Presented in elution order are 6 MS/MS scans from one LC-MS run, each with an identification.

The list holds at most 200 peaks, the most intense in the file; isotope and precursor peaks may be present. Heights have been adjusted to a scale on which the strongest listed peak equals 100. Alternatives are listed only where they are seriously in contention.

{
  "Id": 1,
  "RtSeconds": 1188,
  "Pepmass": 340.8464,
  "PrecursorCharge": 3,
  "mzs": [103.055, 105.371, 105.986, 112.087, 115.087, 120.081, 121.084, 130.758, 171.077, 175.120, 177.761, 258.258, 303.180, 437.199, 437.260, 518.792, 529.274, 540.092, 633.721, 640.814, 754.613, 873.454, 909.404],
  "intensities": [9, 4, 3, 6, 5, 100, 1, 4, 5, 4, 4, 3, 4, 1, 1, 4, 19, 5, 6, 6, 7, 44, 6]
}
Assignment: FSTRPEQR
Confidence: strong
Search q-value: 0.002
Protein: Threonine--tRNA ligase (thrS, S5ZK57)
Position in protein: 343-350
Stretches of unproven order: S2-R4, P5-E6
Marked peaks: imm(R-NH3) = 112.087 | imm(F) = 120.081 | imm(F) 13C = 121.084 | y1 = 175.120 | y2 = 303.180 | y4 = 529.274 | y7 = 873.454

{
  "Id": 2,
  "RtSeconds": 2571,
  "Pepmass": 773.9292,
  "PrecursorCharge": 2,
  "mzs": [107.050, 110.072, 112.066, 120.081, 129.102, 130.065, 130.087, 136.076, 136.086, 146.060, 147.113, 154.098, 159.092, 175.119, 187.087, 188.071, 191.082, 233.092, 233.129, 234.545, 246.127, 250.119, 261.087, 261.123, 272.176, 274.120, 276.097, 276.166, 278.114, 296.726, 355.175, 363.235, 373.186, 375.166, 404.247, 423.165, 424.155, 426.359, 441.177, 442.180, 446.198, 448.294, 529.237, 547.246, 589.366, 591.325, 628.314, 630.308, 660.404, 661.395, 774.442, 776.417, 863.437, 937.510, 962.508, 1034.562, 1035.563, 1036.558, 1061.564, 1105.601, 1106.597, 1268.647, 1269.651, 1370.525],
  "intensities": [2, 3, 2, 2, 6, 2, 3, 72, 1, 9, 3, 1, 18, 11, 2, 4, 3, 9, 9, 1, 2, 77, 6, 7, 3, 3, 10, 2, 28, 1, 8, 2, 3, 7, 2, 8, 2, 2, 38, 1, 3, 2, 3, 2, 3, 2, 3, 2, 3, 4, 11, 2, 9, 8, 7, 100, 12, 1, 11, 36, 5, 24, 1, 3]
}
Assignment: VSWIVVSDKEGLSK
Confidence: strong
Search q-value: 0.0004
Protein: Peptidase M16 domain-containing protein (TPE_0594, S5ZSN0)
Position in protein: 463-476
Stretches of unproven order: V1-W3, K9-E10, G11-S13
Marked peaks: y1-H2O = 129.102 | y1-NH3 = 130.087 | y1 = 147.113 | imm(W) = 159.092 | b3-H2O = 355.175 | b3 = 373.186 | y4 = 404.247 | y6 = 661.395 | y7 = 776.417 | y8 = 863.437 | y9 = 962.508 | y10 = 1061.564
Another precursor seems to contribute: NYYAPYNATVITR (2+), giving y1 = 175.119 | y2 = 276.166 | b2 = 278.114 | b3 = 441.177 | y5 = 589.366 | y6 = 660.404 | y7 = 774.442 | y8 = 937.510 | y9 = 1034.562 | y10 = 1105.601

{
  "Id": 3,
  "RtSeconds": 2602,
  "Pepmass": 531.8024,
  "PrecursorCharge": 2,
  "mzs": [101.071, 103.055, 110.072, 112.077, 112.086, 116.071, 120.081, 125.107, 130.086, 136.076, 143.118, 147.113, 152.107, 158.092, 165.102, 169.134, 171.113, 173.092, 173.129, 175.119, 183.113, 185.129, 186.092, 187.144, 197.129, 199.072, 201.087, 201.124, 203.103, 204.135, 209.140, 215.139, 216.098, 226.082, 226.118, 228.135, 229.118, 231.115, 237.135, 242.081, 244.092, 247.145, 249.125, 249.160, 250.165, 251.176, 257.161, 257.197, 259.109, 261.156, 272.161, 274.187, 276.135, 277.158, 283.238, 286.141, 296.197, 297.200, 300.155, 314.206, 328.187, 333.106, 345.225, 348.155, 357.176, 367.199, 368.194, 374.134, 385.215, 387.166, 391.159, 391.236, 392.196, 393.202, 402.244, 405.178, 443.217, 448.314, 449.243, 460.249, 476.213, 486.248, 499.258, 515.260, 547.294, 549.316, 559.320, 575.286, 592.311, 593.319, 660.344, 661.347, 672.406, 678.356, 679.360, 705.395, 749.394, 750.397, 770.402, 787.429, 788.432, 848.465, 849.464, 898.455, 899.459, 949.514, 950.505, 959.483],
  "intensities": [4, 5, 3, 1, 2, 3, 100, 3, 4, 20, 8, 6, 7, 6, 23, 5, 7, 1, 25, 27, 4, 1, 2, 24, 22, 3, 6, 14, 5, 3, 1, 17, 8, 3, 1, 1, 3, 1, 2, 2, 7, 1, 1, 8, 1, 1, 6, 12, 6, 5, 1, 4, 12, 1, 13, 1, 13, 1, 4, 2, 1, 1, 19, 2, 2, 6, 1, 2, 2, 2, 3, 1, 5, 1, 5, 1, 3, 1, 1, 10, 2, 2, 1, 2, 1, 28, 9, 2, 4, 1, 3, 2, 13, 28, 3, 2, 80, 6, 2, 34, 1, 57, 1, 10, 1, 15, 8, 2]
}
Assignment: LTVAEFQVR
Confidence: very strong
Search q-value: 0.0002
Protein: ABC transporter permease (TPE_1912, S6A4E9)
Position in protein: 180-188
Stretches of unproven order: none
Marked peaks: imm(Q) = 101.071 | imm(R-NH3) = 112.086 | imm(F) = 120.081 | internal VA-CO = 143.118 | y1-NH3 = 158.092 | internal VA = 171.113 | internal AE-CO = 173.092 | internal TV-CO = 173.129 | y1 = 175.119 | internal TV-H2O = 183.113 | a2 = 187.144 | b2-H2O = 197.129 | internal AE = 201.087 | internal TV = 201.124 | b2 = 215.139 | internal QV = 228.135 | y2-NH3 = 257.161 | internal TVA = 272.161 | y2 = 274.187 | internal FQ = 276.135 | b3-H2O = 296.197 | b3-H2O 13C = 297.200 | internal VAE = 300.155 | b3 = 314.206 | internal AEF = 348.155 | y3-NH3 = 385.215 | internal EFQ-H2O = 387.166 | y3 = 402.244 | internal EFQ = 405.178 | internal AEFQ = 476.213 | y4 = 549.316 | y5-H2O = 660.344 | y5-H2O 13C = 661.347 | y5 = 678.356 | y5 13C = 679.360 | y6 = 749.394 | y6 13C = 750.397 | y7 = 848.465 | y7 13C = 849.464 | y8 = 949.514

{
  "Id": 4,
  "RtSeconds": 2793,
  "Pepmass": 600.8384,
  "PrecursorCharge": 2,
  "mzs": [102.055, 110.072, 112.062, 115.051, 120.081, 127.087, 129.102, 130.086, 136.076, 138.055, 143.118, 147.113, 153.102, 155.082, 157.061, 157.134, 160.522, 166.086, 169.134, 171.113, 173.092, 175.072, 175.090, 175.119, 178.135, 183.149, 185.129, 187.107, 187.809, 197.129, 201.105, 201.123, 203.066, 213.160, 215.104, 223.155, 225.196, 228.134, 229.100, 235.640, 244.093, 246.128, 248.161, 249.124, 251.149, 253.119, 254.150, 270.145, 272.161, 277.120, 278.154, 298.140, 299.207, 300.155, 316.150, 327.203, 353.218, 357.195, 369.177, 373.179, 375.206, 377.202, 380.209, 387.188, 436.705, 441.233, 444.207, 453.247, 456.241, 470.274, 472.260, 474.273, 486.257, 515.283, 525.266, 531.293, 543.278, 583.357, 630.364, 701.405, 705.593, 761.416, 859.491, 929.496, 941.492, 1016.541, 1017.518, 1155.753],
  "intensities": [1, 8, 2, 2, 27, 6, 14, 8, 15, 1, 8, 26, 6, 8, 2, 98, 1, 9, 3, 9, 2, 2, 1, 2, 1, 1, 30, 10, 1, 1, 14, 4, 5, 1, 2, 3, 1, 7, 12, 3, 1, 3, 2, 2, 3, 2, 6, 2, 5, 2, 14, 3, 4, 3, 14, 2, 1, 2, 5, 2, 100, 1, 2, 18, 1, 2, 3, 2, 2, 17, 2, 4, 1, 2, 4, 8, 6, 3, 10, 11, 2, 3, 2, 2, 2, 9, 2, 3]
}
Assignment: AISDIAVGVPMK
Confidence: very strong
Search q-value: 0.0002
Protein: 3-oxoacyl-[acyl-carrier protein] reductase (fabG, S6A3A6)
Position in protein: 209-220
Stretches of unproven order: A1-I2
Marked peaks: y1-H2O = 129.102 | y1-NH3 = 130.086 | internal AV-CO = 143.118 | y1 = 147.113 | a2 = 157.134 | internal VP-CO = 169.134 | internal AV = 171.113 | internal SD-CO = 175.072 | b2 = 185.129 | internal VP = 197.129 | internal PM-CO = 201.105 | internal IS = 201.123 | internal SD = 203.066 | internal AVG = 228.134 | internal PM = 229.100 | b3-H2O = 254.150 | b3 = 272.161 | y2 = 278.154 | internal ISD-H2O = 298.140 | internal DIA = 300.155 | internal ISD = 316.150 | internal AVGV = 327.203 | internal VGVP = 353.218 | y3-H2O = 357.195 | b4-H2O = 369.177 | y3 = 375.206 | b4 = 387.188 | y4 = 474.273 | y5 = 531.293 | y6 = 630.364 | y7 = 701.405 | y10 = 1016.541

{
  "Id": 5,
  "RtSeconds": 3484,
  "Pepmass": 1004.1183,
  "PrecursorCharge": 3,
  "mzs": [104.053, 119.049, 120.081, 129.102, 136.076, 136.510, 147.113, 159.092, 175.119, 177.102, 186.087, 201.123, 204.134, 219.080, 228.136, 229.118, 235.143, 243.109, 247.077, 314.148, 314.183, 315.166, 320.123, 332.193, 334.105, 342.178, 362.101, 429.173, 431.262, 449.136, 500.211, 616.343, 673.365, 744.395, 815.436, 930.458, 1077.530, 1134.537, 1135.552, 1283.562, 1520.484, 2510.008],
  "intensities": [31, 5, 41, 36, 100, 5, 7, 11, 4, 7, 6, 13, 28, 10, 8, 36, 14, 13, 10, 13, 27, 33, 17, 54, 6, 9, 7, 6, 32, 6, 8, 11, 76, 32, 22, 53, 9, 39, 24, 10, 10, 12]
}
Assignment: IDMDSMNWNDKTYYVGFDAAGGGAVQGK
Confidence: strong
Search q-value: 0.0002
Protein: Galactose/glucose-binding lipoprotein (mglB, S5ZXP6)
Position in protein: 52-79
Stretches of unproven order: I1-D2, M3-V15, G22-A24
Marked peaks: imm(M) = 104.053 | imm(F) = 120.081 | y1-H2O = 129.102 | imm(Y) = 136.076 | y1 = 147.113 | imm(W) = 159.092 | internal QG = 186.087 | a2 = 201.123 | y2 = 204.134 | internal SM = 219.080 | internal VQ = 228.136 | b2 = 229.118 | internal AGGG = 243.109 | internal DM = 247.077 | y3-H2O = 314.183 | y3-NH3 = 315.166 | internal GFD = 320.123 | y3 = 332.193 | internal MDS = 334.105 | internal DMD = 362.101 | y4 = 431.262 | internal DMDS = 449.136 | y7 = 616.343 | y8 = 673.365 | y9 = 744.395 | y10 = 815.436 | y11 = 930.458 | y12 = 1077.530 | y13 = 1134.537

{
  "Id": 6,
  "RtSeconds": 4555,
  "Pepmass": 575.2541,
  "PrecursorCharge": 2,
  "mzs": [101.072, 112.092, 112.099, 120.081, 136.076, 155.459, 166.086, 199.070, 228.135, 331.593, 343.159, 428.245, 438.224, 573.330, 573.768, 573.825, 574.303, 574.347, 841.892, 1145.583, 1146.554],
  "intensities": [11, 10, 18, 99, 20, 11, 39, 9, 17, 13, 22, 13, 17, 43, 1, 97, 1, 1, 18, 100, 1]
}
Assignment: INDHDM[+15.9949]NFK
Confidence: strong
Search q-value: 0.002
Protein: Translation initiation factor IF-3 (infC, A0A0B7H244)
Position in protein: 96-104
Stretches of unproven order: I1-N2, H4-K9
Marked peaks: imm(F) = 120.081 | b2 = 228.135 | b3 = 343.159

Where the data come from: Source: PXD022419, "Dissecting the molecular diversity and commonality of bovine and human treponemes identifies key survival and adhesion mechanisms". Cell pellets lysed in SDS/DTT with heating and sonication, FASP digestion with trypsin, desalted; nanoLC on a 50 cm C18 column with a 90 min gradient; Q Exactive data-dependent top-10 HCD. Conditions of this sample: organism: Treponema pedis; material: cell pellet. Proteins were subjected to digestion with trypsin. Spectra from Q Exactive.